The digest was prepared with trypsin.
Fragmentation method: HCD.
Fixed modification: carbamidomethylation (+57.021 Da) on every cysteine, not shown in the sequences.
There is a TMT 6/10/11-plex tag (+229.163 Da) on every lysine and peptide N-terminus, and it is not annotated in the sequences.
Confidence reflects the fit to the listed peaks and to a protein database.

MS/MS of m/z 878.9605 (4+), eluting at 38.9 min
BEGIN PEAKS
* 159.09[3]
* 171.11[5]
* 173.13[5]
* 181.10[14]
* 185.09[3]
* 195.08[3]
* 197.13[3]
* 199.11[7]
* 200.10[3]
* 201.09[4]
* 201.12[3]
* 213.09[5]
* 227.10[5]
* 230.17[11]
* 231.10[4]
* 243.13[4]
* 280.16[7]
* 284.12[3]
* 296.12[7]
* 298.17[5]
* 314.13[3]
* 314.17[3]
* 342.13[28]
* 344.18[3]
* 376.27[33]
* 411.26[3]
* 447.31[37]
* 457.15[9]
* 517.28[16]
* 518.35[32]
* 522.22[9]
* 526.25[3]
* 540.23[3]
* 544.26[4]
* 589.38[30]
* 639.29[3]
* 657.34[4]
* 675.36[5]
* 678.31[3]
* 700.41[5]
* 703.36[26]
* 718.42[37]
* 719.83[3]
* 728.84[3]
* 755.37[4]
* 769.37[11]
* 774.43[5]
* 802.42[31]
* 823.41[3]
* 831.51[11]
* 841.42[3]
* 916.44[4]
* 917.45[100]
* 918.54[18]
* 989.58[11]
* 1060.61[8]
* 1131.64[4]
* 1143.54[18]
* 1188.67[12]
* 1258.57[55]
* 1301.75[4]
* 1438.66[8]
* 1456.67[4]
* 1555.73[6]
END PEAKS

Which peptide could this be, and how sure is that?
GTEWVDPEDPTVIAETELLGAAASIEAAAK
Match confidence: 0.99

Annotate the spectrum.
159.09 imm(W), 171.11 internal LG, 173.13 internal TV-CO, 181.10 internal PT-H2O, 185.09 internal DP-CO, 199.11 internal PT, 200.10 internal GAA, 201.09 internal AE, 201.12 internal TV, 213.09 internal DP, 227.10 internal PE, 230.17 tag ion, 231.10 internal TE, 243.13 internal EL, 280.16 internal PTV-H2O, 296.12 internal DPT-H2O, 298.17 internal PTV, 314.13 internal DPT, 314.17 internal IAE, 342.13 internal DPE, 344.18 internal TEL, 376.27 y1, 411.26 internal PTVI, 447.31 y2, 457.15 internal DPED, 517.28 b3, 518.35 y3, 540.23 internal PEDPT, 589.38 y4, 639.29 internal PEDPTV, 675.36 a4, 700.41 y5-H2O, 703.36 b4, 718.42 y5, 774.43 a5, 802.42 b5, 831.51 y6, 917.45 b6, 918.54 y7, 989.58 y8, 1060.61 y9, 1131.64 y10, 1143.54 b8, 1188.67 y11, 1258.57 b9, 1301.75 y12, 1438.66 b11-H2O, 1456.67 b11, 1555.73 b12

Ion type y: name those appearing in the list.
y1, y2, y3, y4, y5, y6, y7, y8, y9, y10, y11 and y12.

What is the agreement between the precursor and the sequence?
Error -6.0 ppm vs. calculated m/z 878.9658.